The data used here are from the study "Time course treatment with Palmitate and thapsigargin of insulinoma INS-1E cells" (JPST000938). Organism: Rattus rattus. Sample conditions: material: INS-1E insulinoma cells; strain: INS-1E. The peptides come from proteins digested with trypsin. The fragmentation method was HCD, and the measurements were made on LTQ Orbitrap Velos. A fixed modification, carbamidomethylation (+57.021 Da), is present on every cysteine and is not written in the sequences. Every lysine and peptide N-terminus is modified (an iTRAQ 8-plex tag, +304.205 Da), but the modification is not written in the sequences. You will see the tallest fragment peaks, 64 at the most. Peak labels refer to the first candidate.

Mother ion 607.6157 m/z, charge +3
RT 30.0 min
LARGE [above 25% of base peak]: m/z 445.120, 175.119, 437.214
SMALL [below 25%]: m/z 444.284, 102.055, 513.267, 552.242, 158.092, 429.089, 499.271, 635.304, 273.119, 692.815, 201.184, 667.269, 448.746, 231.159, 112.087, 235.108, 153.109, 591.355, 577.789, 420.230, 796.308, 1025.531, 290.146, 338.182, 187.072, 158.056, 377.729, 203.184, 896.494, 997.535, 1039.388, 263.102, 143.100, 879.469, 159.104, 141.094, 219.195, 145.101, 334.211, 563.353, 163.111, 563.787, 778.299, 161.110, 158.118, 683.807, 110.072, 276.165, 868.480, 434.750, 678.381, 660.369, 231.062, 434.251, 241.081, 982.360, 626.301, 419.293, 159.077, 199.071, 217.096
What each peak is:
y1	175.119
y2	290.146
y3	437.214
y4	552.242
y5	667.269
y6	796.308
y8	982.360
y9	1039.388
b1++	231.159
b5++	420.230
b6	896.494
b6++	448.746
b7	1025.531
b7++	513.267
b8++	577.789
b9++	635.304
b10++	692.815
y1-NH3	158.092
y2-NH3	273.119
y6-H2O	778.299
b2-NH3	591.355
b3-NH3	678.381
b6-NH3	879.469
b9-H2O++	626.301
b10-H2O++	683.807
a6	868.480
a7	997.535
GE-CO internal	159.077
GE internal	187.072
FS-H2O internal	217.096
DD internal	231.062
FS internal	235.108
DF internal	263.102
Imm-E	102.055
Imm-R-NH3	112.087
ID: RFSSGGEEDDFDR
Confidence: almost certain
PTMs: only the fixed ones | Molecular formula: C69[13C]7H113N22[15N]O29 | Mass error: -1.5 ppm | Backbone bonds with an ion: 10 of 12 | Residues the ladder does not order: F2-S4